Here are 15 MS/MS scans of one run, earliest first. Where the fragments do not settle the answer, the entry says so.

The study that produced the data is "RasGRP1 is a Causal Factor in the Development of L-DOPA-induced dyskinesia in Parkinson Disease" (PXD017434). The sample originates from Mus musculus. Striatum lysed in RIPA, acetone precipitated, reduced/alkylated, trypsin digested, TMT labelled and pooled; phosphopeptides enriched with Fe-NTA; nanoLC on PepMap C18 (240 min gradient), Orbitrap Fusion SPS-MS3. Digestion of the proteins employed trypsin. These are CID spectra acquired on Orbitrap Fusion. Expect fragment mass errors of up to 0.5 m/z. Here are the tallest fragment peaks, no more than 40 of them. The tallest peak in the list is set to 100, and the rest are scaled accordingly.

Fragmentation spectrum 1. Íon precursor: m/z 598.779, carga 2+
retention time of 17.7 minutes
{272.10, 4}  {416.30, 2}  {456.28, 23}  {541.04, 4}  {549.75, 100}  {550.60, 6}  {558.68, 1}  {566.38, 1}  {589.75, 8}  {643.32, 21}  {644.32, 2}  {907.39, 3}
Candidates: {"(tmt)-ADSAS(ph)PSPR": "medium, 70%", "(tmt)-ADS(ph)ASPSPR": "very low, 15%", "none of these": "very low, 15%"}
Labelled peaks for the leading candidate: y2 (272.10) | y4 (456.28) | b2 (416.30) | b5-H3PO4 (643.32) | b7-H2O (907.39) | precursor-H3PO4++ (549.75) | precursor-H2O++ (589.75) | b5-H3PO4 iso1 (644.32)

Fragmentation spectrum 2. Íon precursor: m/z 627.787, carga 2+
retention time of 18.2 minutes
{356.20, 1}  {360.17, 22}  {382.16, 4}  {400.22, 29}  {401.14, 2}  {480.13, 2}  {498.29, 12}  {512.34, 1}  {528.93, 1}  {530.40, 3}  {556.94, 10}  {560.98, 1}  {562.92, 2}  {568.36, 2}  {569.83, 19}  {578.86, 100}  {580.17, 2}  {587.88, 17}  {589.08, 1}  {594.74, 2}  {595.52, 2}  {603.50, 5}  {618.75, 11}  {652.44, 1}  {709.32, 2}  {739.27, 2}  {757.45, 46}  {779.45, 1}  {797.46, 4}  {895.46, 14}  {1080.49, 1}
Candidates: {"(tmt)-TS(ph)PGGADGGAR": "fairly high, 95%"}
Formula: C44[13C]4H81N15[15N]O21P | Monoisotopic mass: 1253.5604 Da
Labelled peaks: y4 (360.17) | y7 (603.50) | y9 (757.45) | b2 (498.29) | b3 (595.52) | b7 (895.46) | b2-H3PO4 (400.22) | b7-H3PO4 (797.46) | precursor-H3PO4++ (578.86) | precursor-H2O++ (618.75) | b2-H3PO4 iso1 (401.14)

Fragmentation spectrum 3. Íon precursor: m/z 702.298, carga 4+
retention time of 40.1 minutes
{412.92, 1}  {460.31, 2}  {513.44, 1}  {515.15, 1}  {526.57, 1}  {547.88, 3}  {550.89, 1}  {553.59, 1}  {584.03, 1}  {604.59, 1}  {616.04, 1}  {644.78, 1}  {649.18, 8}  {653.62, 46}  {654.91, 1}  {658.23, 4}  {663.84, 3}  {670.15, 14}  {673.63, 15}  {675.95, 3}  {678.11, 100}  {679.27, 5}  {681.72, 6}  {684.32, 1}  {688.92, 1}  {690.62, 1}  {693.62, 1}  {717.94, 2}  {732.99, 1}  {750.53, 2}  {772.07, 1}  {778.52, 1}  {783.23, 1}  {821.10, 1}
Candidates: {"(tmt)-DDSHS(ph)AEDS(ph)EDEK(tmt)DDHK(tmt)": "medium, 70%", "(tmt)-DDS(ph)HSAEDS(ph)EDEK(tmt)DDHK(tmt)": "very low, 25%"}
Labelled peaks for the leading candidate: y9+++ (547.88) | y15-H3PO4+++ (750.53) | b9-H2O++ (658.23) | precursor-H3PO4++++ (678.11)

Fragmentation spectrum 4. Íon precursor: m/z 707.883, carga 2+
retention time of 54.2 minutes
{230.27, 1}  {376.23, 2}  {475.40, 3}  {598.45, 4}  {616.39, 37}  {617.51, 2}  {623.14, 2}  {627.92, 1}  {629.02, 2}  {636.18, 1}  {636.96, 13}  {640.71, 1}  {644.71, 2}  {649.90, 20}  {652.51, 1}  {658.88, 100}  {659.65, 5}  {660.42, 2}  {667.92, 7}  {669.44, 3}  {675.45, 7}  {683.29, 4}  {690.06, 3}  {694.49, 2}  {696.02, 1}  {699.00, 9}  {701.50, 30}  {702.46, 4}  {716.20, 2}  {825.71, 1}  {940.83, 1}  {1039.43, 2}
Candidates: {"(tmt)-TTTT(ph)PEVK(tmt)": "low, 45%", "(tmt)-TT(ph)TTPEVK(tmt)": "very low, 15%", "(tmt)-TTT(ph)TPEVK(tmt)": "very low, 15%", "(tmt)-T(ph)TTTPEVK(tmt)": "very low, 10%"}
Labelled peaks for the leading candidate: y1 (376.23) | y2 (475.40) | y4 (701.50) | b7 (1039.43) | y4-H2O (683.29) | b4-H3PO4 (616.39) | precursor-H3PO4++ (658.88) | precursor-H2O++ (699.00) | b4-H3PO4 iso1 (617.51) | y4 iso1 (702.46)

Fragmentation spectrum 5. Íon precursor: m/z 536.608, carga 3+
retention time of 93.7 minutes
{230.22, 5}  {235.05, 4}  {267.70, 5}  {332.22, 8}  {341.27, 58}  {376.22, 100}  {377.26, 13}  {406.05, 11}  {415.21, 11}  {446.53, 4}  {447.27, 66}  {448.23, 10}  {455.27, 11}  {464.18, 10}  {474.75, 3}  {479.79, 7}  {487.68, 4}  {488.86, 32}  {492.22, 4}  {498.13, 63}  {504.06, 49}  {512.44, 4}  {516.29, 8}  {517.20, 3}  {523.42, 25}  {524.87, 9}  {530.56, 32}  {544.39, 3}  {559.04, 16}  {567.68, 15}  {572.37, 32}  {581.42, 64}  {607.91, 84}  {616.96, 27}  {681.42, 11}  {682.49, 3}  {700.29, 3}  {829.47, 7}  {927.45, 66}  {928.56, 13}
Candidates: {"(tmt)-ISNS(ph)SEFSAK(tmt)": "medium, 80%", "(tmt)-IS(ph)NSSEFSAK(tmt)": "very low, 10%", "(tmt)-ISNSS(ph)EFSAK(tmt)": "very low, 5%"}
Labelled peaks for the leading candidate: y1 (376.22) | y2 (447.27) | y3++ (267.70) | y4 (681.42) | y4++ (341.27) | y5++ (406.05) | b3 (544.39) | b6 (927.45) | b6++ (464.18) | b8++ (581.42) | b9++ (616.96) | b5-H3PO4 (700.29) | b6-H3PO4 (829.47) | b6-H3PO4++ (415.21) | b6-H2O++ (455.27) | b7-H3PO4++ (488.86) | b8-H2O++ (572.37) | b9-H3PO4++ (567.68) | b9-H2O++ (607.91) | a3 or y3-H2O (516.29) | precursor-H3PO4+++ (504.06) | precursor-H2O+++ (530.56) | y1 iso1 (377.26) | y2 iso1 (448.23) | y4 iso1 (682.49) | b6 iso1 (928.56)

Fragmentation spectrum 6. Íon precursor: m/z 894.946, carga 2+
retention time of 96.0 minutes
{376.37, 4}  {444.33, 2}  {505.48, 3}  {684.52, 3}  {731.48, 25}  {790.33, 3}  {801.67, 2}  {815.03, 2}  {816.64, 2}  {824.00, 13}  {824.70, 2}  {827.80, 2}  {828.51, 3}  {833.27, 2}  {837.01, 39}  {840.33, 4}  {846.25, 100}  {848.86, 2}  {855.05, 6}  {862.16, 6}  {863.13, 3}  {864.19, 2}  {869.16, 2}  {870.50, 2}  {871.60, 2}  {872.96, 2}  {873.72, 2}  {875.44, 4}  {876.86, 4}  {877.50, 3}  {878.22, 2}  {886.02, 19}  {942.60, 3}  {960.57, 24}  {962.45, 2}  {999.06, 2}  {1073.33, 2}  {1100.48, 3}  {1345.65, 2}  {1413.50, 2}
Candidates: {"(tmt)-TLNMTTS(ph)PEEK(tmt)": "medium, 80%", "(tmt)-TLNMTT(ph)SPEEK(tmt)": "very low, 15%"}
Labelled peaks for the leading candidate: y1 (376.37) | y2 (505.48) | y4 (731.48) | y7 (1100.48) | b5 (790.33) | b10 (1413.50) | b7-H3PO4 (960.57) | precursor-H3PO4++ (846.25) | precursor-H2O++ (886.02)

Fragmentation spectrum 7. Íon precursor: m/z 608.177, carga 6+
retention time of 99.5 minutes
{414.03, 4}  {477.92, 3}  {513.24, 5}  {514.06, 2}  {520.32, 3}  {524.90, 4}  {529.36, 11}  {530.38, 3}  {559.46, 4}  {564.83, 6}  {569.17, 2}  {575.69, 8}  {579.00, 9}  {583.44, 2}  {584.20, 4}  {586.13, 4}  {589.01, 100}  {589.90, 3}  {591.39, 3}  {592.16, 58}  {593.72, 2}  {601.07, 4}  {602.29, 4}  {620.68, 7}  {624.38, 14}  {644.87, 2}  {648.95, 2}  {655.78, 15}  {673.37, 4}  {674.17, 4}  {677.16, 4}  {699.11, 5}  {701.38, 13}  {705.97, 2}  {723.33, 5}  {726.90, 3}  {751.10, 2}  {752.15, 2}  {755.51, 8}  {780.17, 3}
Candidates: {"(tmt)-VTVPEAQAK(tmt)S(ph)PTAGDK(tmt)DGPTLPSK(tmt)PR": "medium, 65%", "(tmt)-VTVPEAQAK(tmt)SPT(ph)AGDK(tmt)DGPTLPSK(tmt)PR": "very low, 10%", "(tmt)-VTVPEAQAK(tmt)SPTAGDK(tmt)DGPTLPS(ph)K(tmt)PR": "very low, 10%", "none of these": "very low, 15%"}
Labelled peaks for the leading candidate: b3 (529.36) | b5 (755.51) | precursor-H3PO4^6 (592.16) | b3 iso1 (530.38)

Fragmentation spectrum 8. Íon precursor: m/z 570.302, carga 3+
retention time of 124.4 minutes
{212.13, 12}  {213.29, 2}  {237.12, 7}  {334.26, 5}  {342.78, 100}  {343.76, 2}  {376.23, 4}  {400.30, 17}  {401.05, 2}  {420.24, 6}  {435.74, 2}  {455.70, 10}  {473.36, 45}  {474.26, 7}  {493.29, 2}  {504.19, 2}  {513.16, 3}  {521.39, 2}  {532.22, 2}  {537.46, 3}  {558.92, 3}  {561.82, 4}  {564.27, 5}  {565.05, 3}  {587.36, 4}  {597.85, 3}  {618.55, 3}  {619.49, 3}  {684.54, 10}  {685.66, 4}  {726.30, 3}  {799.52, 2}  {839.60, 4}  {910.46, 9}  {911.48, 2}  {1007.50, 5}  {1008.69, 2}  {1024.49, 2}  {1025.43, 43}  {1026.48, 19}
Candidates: {"(tmt)-SLS(ph)ELADPNPK(tmt)": "medium, 75%", "(tmt)-S(ph)LSELADPNPK(tmt)": "very low, 25%"}
Labelled peaks for the leading candidate: y1 (376.23) | y2 (473.36) | y3 (587.36) | y4 (684.54) | y4++ (342.78) | y5 (799.52) | y5++ (400.30) | y6++ (435.74) | b4 (726.30) | b5++ (420.24) | b6 (910.46) | b6++ (455.70) | b7 (1025.43) | b8++ (561.82) | b7-H2O (1007.50) | b8-H3PO4 (1024.49) | y2 iso1 (474.26) | y4 iso1 (685.66) | b6 iso1 (911.48) | b7-H2O iso1 (1008.69) | b7 iso1 (1026.48)

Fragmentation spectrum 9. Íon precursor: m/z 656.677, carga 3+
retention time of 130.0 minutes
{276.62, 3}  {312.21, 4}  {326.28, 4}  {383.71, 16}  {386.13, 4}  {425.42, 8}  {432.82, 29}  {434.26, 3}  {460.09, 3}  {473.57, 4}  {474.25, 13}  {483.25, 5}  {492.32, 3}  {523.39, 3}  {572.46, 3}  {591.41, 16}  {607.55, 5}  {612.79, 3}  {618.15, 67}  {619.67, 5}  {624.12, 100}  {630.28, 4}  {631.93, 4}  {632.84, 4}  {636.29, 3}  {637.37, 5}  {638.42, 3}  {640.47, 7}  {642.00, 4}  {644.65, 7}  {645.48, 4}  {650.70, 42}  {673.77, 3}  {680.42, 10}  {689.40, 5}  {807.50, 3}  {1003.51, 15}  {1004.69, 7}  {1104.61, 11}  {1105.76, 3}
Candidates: {"(tmt)-RPS(ph)VDTPVTDVGFLR": "high, 99%"}
Formula: C81[13C]4H140N22[15N]O28P | Monoisotopic mass: 1967.0080 Da
Labelled peaks: y4 (492.32) | y5 (591.41) | y7 (807.50) | y9 (1003.51) | y10 (1104.61) | b1 (386.13) | b5++ (432.82) | b9++ (631.93) | y4-H2O (474.25) | b3-H3PO4++ (276.62) | b5-H3PO4++ (383.71) | b6-H3PO4++ (434.26) | b10-H3PO4++ (640.47) | b10-H2O++ (680.42) | precursor-H3PO4+++ (624.12) | precursor-H2O+++ (650.70) | y9 iso1 (1004.69) | y10 iso1 (1105.76)

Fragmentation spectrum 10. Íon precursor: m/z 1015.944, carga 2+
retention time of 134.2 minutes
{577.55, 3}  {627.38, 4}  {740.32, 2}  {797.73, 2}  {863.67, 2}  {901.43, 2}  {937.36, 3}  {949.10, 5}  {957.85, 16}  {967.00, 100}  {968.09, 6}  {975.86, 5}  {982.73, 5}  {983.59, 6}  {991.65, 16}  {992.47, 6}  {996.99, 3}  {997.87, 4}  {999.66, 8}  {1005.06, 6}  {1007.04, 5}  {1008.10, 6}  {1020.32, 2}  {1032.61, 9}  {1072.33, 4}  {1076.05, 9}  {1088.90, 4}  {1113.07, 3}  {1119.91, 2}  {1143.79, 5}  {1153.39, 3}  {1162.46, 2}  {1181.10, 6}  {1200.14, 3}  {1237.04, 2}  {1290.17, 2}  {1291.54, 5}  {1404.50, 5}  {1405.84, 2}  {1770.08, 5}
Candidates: {"(tmt)-S(ph)TELGSDYYELSDSR": "medium, 65%", "(tmt)-ST(ph)ELGSDYYELSDSR": "very low, 30%"}
Labelled peaks for the leading candidate: y5 (577.55) | y8 (1032.61) | y11 (1291.54) | b3 (627.38) | b4 (740.32) | b5 (797.73) | b7 (999.66) | b8 (1162.46) | b13 (1770.08) | b7-H3PO4 (901.43) | precursor-H3PO4++ (967.00) | precursor-H2O++ (1007.04)

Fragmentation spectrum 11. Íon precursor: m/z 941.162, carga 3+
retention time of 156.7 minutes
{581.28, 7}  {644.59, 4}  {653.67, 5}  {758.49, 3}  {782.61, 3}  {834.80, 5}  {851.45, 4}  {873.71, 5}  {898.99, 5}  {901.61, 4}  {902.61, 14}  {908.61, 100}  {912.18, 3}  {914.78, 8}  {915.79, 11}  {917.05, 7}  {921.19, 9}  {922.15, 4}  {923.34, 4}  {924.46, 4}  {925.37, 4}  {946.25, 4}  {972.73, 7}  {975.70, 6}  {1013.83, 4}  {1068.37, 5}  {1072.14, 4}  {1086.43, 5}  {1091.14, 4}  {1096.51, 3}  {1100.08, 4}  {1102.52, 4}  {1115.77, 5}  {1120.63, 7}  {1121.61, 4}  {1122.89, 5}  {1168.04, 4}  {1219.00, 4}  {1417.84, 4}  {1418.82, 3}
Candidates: {"(tmt)-SK(tmt)PYVSWPSSGGS(ph)EPGVPVPLR": "low, 50%", "(tmt)-SK(tmt)PYVSWPSS(ph)GGSEPGVPVPLR": "very low, 25%", "(tmt)-SK(tmt)PYVSWPS(ph)SGGSEPGVPVPLR": "very low, 15%"}
Labelled peaks for the leading candidate: y5 (581.28) | y15++ (758.49) | y16++ (851.45) | y15-H3PO4 (1417.84) | b13-H2O++ (921.19) | b17-H3PO4++ (1072.14) | precursor-H3PO4+++ (908.61)

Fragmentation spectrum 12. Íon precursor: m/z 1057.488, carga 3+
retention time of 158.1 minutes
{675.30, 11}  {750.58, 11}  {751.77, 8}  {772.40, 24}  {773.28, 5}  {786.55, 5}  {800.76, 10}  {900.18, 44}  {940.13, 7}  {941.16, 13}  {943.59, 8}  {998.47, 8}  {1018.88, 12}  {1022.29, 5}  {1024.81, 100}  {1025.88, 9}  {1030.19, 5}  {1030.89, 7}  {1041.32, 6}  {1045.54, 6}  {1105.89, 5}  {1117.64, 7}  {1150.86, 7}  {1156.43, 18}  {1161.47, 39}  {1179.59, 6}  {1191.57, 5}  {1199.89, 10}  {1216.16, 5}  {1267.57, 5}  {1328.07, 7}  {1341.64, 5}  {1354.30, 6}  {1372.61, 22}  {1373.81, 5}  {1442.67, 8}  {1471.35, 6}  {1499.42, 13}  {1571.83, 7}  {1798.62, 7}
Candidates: {"(tmt)-ATLEQPETDEVEQVSESNS(ph)IEELER": "low, 50%", "(tmt)-ATLEQPETDEVEQVSES(ph)NSIEELER": "low, 40%"}
Labelled peaks for the leading candidate: y5 (675.30) | y9 (1156.43) | y11 (1372.61) | y13++ (800.76) | b5 (772.40) | b7 (998.47) | b11 (1442.67) | b12 (1571.83) | b12++ (786.55) | b14++ (900.18) | b15++ (943.59) | y10-H2O (1267.57) | y20++ or b20-H3PO4++ (1199.89) | precursor-H3PO4+++ (1024.81) | b5 iso1 (773.28) | y11 iso1 (1373.81)

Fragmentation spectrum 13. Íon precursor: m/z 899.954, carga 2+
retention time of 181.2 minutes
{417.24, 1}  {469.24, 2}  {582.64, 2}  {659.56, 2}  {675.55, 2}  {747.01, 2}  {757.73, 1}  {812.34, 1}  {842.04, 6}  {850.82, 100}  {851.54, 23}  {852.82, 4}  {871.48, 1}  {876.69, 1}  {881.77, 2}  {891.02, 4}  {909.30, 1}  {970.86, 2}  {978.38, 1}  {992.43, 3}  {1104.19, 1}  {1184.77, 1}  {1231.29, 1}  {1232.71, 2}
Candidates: {"(tmt)-GLS(ph)LTETELEELR": "fairly high, 85%", "none of these": "very low, 15%"}
Formula: C71[13C]4H129N17[15N]O30P | Monoisotopic mass: 1797.8964 Da
Labelled peaks: b3-H3PO4 (469.24) | precursor-H3PO4++ (850.82) | precursor-H2O++ (891.02)

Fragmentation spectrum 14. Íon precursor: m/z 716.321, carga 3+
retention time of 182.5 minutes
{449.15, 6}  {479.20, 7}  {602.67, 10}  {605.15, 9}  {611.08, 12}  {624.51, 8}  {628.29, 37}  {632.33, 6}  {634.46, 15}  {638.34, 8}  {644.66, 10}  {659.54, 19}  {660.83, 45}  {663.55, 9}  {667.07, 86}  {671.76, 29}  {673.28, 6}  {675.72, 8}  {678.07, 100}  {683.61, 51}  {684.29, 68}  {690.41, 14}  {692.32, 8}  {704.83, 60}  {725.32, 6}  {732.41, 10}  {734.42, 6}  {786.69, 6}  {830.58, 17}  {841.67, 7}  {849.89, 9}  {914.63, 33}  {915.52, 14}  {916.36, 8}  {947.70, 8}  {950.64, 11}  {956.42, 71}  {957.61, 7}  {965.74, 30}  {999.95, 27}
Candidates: {"(tmt)-SATSSS(ph)PGS(ph)PIHSLETSL": "very low, 20%", "(tmt)-S(ph)ATSSSPGS(ph)PIHSLETSL": "very low, 10%", "(tmt)-SATS(ph)SSPGS(ph)PIHSLETSL": "very low, 10%", "(tmt)-SAT(ph)SSSPGS(ph)PIHSLETSL": "very low, 10%", "none of these": "low, 50%"}
Labelled peaks for the leading candidate: y4 (449.15) | y11++ (611.08) | y12++ (659.54) | b5 (663.55) | b14++ (849.89) | b15++ (914.63) | b6-H3PO4 (732.41) | b11-H3PO4++ (632.33) | precursor-H3PO4+++ (683.61)

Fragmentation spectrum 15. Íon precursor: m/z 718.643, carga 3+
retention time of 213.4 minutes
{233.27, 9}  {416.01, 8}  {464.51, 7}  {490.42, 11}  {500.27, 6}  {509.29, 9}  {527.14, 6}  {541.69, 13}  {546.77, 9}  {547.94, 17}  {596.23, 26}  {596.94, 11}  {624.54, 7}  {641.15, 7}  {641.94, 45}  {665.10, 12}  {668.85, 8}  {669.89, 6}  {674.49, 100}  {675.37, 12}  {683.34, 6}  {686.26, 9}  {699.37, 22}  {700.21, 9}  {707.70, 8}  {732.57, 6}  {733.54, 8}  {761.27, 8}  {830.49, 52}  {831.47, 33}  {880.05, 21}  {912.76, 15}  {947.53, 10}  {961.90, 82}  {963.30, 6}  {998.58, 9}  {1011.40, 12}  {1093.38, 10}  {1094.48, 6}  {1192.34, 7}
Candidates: {"(tmt)-ILDQMPAT(ph)PSS(ph)PMYVD": "medium, 70%", "(tmt)-ILDQMPAT(ph)PS(ph)SPMYVD": "very low, 15%", "none of these": "very low, 15%"}
Labelled peaks for the leading candidate: y2 (233.27) | y4 (527.14) | b4 (699.37) | b5 (830.49) | b6++ (464.51) | b7 (998.58) | b13++ (880.05) | b15++ (1011.40) | y4-H2O (509.29) | b8-H3PO4++ (541.69) | b14-H3PO4++ (912.76) | b14++ or b15-H3PO4++ (961.90) | precursor-H3PO4+++ (686.26) | b4 iso1 (700.21) | b5 iso1 (831.47)